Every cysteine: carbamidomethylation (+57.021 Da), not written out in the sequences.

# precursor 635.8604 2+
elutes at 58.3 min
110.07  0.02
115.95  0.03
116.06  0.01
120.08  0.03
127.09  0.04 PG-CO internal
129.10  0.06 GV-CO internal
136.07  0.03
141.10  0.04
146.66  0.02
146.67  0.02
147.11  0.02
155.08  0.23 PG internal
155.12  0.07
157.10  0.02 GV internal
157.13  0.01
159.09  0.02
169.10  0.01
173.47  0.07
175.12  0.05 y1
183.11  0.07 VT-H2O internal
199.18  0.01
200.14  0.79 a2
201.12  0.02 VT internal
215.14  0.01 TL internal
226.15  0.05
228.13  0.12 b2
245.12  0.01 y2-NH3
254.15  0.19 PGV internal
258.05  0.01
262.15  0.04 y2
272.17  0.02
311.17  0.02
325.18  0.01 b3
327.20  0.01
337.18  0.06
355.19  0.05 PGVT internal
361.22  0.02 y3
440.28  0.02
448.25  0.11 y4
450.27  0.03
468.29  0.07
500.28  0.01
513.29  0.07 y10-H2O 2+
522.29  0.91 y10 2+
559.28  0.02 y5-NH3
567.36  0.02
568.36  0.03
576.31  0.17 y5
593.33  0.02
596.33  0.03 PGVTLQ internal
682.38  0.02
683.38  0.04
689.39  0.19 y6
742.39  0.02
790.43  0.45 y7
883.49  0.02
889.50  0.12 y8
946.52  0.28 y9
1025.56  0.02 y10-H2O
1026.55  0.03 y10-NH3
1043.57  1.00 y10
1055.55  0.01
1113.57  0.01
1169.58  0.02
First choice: NIPGVTLQSVSR
Estimated confidence: firm, 99%
Close rivals: none
Modified residues: none | Calculated mass: 1269.7041 Da | Precursor error: +1.7 ppm | Bond coverage: 10 of 11 | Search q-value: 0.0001

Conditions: organism=Labeo rohita. Sample details: material: intestine tissue; treatment: vehicle (PBS injection); time: 48 hours post infection. Peptides were generated by digestion with trypsin. MS instrument: Orbitrap Fusion | fragmentation: HCD.